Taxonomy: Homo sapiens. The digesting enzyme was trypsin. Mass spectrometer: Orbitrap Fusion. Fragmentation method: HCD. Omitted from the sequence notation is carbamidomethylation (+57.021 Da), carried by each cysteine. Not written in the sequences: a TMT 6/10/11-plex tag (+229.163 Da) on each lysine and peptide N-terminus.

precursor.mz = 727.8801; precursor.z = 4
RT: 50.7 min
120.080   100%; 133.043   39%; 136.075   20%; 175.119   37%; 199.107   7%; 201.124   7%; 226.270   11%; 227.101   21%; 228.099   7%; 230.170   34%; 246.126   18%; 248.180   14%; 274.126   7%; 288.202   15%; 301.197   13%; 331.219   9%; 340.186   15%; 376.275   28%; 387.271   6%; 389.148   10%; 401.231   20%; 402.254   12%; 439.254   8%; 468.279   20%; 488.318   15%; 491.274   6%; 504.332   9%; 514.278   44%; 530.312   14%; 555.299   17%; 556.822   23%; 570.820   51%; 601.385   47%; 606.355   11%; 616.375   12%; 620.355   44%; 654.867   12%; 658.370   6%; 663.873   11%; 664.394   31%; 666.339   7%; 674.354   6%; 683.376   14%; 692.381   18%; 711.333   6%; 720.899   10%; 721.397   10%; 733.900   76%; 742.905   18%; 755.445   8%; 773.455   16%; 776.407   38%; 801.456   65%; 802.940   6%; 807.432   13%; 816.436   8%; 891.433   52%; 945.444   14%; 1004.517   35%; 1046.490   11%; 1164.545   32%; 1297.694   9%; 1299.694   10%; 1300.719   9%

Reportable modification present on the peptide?
Modifications to report: none.

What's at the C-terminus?
R, that is, arginine.

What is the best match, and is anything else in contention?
{"THPVHPELVSGTFLCLDCQTVIR": "firm"}

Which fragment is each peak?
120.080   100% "imm F"; 133.043   39% "imm C(cam)"; 136.075   20% "n/a"; 175.119   37% "y1"; 199.107   7% "int. PE-28"; 201.124   7% "int. TV"; 226.270   11% "n/a"; 227.101   21% "int. PE"; 228.099   7% "n/a"; 230.170   34% "intact tag"; 246.126   18% "n/a"; 248.180   14% "n/a"; 274.126   7% "n/a"; 288.202   15% "y2"; 301.197   13% "n/a"; 331.219   9% "b1"; 340.186   15% "int. PEL"; 376.275   28% "n/a"; 387.271   6% "y3"; 389.148   10% "int. CLD"; 401.231   20% "b5^2"; 402.254   12% "n/a"; 439.254   8% "int. PELV"; 468.279   20% "b2"; 488.318   15% "y4"; 491.274   6% "n/a"; 504.332   9% "n/a"; 514.278   44% "b7^2"; 530.312   14% "n/a"; 555.299   17% "n/a"; 556.822   23% "n/a"; 570.820   51% "b8^2"; 601.385   47% "n/a"; 606.355   11% "n/a"; 616.375   12% "y5"; 620.355   44% "b9^2"; 654.867   12% "b10-18^2"; 658.370   6% "n/a"; 663.873   11% "b10^2"; 664.394   31% "b4"; 666.339   7% "n/a"; 674.354   6% "n/a"; 683.376   14% "b11-18^2"; 692.381   18% "b11^2"; 711.333   6% "n/a"; 720.899   10% "n/a"; 721.397   10% "n/a"; 733.900   76% "b12-18^2"; 742.905   18% "b12^2"; 755.445   8% "n/a"; 773.455   16% "a5"; 776.407   38% "y6"; 801.456   65% "b5"; 802.940   6% "n/a"; 807.432   13% "b13-18^2"; 816.436   8% "b13^2"; 891.433   52% "y7"; 945.444   14% "n/a"; 1004.517   35% "y8"; 1046.490   11% "n/a"; 1164.545   32% "y9"; 1297.694   9% "n/a"; 1299.694   10% "n/a"; 1300.719   9% "n/a"

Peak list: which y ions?
y1, y2, y3, y4, y5, y6, y7, y8 and y9.

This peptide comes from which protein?
DNA replication licensing factor MCM6 (MCM6, Q14566), residues 144 to 166.